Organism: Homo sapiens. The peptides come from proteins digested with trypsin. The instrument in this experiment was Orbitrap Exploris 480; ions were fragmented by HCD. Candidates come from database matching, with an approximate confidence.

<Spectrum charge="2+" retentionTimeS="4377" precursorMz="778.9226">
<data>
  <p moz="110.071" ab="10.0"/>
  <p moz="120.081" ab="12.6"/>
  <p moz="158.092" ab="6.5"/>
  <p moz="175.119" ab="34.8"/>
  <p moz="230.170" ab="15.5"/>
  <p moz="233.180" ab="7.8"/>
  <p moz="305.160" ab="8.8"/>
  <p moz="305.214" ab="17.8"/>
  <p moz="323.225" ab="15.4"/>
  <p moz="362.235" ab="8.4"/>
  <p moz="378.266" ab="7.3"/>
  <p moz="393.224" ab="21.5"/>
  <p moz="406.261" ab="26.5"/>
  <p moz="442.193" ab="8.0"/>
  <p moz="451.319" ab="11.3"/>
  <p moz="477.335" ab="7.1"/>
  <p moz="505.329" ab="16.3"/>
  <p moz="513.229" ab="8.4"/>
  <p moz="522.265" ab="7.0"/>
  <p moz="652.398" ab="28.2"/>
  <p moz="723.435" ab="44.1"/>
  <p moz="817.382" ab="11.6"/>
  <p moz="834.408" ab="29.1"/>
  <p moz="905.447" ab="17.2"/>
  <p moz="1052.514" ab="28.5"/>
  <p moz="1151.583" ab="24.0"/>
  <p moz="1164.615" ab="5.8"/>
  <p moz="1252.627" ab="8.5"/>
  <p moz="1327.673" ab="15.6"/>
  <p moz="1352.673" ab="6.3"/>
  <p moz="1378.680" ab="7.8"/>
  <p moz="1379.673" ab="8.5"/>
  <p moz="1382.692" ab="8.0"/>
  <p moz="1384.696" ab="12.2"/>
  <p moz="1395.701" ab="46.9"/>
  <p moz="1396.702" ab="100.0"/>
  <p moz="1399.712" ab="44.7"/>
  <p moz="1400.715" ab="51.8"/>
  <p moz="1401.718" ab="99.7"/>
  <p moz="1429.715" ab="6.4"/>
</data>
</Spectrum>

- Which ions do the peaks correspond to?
  175.119: y1
393.224: y3
522.265: y4
834.408: y7
905.447: y8
1052.514: y9
1151.583: y10
406.261: b1
505.329: b2
652.398: b3
723.435: b4
1164.615: b8
158.092: y1-NH3
305.160: y2-NH3
817.382: y7-NH3
378.266: a1
477.335: a2
442.193: int PTNE
513.229: int PTNEA
120.081: F immonium
305.214: intact tag

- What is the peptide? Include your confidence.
  [+304.2071]-TVFAPTNEAFR
How sure: 99%
Next best: none found